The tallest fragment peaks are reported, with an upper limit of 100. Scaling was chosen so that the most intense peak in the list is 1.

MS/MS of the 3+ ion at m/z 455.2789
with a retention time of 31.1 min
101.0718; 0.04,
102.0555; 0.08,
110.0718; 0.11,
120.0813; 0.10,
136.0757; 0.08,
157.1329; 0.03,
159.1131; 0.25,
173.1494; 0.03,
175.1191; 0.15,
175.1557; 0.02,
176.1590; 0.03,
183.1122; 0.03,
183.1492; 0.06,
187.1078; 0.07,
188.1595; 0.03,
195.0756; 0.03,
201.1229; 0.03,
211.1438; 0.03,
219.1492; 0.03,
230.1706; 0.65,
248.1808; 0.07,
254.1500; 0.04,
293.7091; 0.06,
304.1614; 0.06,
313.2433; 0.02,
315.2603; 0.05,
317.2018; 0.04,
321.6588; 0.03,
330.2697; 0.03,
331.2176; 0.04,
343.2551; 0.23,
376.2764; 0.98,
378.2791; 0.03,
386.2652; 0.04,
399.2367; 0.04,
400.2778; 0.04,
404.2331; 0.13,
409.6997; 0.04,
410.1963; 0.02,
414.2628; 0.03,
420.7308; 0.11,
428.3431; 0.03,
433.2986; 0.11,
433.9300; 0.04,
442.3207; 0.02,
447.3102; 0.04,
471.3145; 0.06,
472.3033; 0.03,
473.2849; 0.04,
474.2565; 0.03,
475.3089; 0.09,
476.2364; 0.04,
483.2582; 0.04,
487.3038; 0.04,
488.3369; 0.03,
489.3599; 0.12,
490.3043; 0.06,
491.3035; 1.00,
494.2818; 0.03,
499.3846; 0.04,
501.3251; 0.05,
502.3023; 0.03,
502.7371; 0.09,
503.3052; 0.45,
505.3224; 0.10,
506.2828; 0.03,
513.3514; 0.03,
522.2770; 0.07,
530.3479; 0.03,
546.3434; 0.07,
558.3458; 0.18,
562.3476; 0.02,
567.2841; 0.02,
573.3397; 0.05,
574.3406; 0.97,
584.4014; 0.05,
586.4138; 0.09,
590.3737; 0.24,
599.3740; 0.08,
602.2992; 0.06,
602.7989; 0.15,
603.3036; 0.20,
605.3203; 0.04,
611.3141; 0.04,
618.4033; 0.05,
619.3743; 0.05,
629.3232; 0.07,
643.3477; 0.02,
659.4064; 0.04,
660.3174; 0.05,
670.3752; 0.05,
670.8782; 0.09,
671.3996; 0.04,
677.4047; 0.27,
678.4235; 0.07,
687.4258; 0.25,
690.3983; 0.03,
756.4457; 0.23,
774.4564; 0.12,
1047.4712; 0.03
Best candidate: (+229.16)-SSVALSVDK(+229.16) (very high)
PTMs: a TMT 6/10/11-plex tag on the N-terminus and a TMT 6/10/11-plex tag on K9
Molecular formula: C54[13C]8H108N12[15N]2O19
Theoretical neutral mass: 1362.8124 Da
Intensity explained: 56%
Species: Rattus norvegicus
Stretches of unproven order: none
Assignments: 159.1131 (int. SV-CO); 183.1122 (int. LS-H2O); 187.1078 (int. SV); 201.1229 (int. LS); 230.1706 (intact tag); 317.2018 (b1); 376.2764 (y1); 404.2331 (b2); 475.3089 (a3); 491.3035 (y2); 503.3052 (b3); 546.3434 (a4); 573.3397 (y3-NH3); 574.3406 (b4); 590.3737 (y3); 677.4047 (y4); 687.4258 (b5); 756.4457 (b6-H2O); 774.4564 (b6)

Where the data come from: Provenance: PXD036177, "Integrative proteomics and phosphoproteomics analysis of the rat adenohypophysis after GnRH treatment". Organism of origin: Rattus norvegicus. Experimental condition: material: adenohypophysis; multiplexed conditions: negative control and GnRH (gonadorelin) treated. Protein digestion was performed with trypsin. Spectra were recorded on Q Exactive HF using HCD fragmentation.